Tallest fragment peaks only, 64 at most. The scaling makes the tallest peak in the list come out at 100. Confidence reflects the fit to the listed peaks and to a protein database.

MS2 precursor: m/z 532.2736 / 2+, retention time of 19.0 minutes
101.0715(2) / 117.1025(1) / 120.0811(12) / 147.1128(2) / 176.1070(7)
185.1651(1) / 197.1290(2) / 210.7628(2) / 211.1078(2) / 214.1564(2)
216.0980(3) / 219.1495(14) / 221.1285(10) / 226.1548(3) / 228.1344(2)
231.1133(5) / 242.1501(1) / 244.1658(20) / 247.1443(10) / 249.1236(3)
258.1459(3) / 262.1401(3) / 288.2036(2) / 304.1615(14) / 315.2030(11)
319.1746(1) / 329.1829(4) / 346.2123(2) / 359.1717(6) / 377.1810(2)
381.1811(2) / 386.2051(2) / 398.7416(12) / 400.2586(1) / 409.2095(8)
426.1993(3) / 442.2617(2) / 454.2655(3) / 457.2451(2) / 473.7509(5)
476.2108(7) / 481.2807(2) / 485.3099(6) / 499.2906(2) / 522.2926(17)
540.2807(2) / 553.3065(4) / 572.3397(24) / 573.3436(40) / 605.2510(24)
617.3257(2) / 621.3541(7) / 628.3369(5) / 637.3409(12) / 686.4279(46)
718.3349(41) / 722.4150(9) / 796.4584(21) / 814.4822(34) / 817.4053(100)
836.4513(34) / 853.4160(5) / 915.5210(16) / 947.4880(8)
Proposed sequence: FVVIEGDER
Reliability: 0.99
Precursor error: -1.8 ppm
Explained intensity: 35%
Cleavages seen: 5 of 8
Measured neutral mass: 1062.533 Da
Order taken from the database: F1-V2, G6-D7, E8-R9
Fragment matches: 817.4053 [y7]; 718.3349 [y6]; 605.2510 [y5]; 304.1615 [y2]; 219.1495 [a2]; 120.0811 [immonium F]; 247.1443 [b2]; 409.2095 [y7^2+]; 476.2108 [y4]; 346.2123 [b3]

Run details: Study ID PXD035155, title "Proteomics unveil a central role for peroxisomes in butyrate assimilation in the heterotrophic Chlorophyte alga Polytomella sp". The material is from Polytomella sp. SAG 198.80. The study asks which metabolic pathways let the non-photosynthetic green alga Polytomella sp. assimilate butyrate, a volatile fatty acid found in dark fermentation effluents. Cells were grown on acetate or butyrate at 1 gC/L, sampled in exponential phase and compared by label-free quantitative proteomics, with three biological replicates per carbon source. Experimental condition: strain: SAG 198.80; material: cells; medium: HBP medium with butyrate (1 gC/L); time: exponential growth phase. The digest was prepared with trypsin. The instrument used was Q Exactive HF.